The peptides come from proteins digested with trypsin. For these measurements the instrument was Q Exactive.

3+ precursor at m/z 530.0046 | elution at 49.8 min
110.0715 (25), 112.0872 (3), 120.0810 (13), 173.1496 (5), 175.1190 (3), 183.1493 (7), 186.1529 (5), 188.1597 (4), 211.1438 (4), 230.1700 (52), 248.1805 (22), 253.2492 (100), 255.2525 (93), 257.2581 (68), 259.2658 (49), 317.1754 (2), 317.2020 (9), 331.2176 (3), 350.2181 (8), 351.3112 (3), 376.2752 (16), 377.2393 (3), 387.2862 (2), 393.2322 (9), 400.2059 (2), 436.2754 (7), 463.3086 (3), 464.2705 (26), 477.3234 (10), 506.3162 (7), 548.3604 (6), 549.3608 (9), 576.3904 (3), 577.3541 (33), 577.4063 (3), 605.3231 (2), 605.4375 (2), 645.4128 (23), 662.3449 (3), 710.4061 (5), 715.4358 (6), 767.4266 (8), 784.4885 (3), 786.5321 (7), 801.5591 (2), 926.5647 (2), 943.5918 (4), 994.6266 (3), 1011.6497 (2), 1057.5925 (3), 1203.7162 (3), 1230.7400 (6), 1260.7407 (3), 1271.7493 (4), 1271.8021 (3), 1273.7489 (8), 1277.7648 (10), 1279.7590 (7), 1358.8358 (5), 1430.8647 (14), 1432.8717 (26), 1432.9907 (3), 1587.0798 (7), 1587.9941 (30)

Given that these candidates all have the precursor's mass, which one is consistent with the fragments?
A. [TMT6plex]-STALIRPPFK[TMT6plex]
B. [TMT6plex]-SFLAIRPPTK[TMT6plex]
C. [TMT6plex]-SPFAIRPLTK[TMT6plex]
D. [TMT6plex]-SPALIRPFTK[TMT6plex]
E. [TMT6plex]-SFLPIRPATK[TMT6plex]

E.

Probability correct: 99%
Matched peaks:
- 376.2752: y1
- 477.3234: y2
- 548.3604: y3
- 645.4128: y4
- 1011.6497: y7
- 1271.8021: y9
- 317.2020: b1
- 464.2705: b2
- 577.3541: b3
- 943.5918: b6
- 784.4885: y5-NH3
- 994.6266: y7-NH3
- 926.5647: b6-NH3
- 436.2754: a2
- 549.3608: a3
- 1587.9941: parent
- 112.0872: immonium R-NH3
- 120.0810: immonium F
- 230.1700: tag ion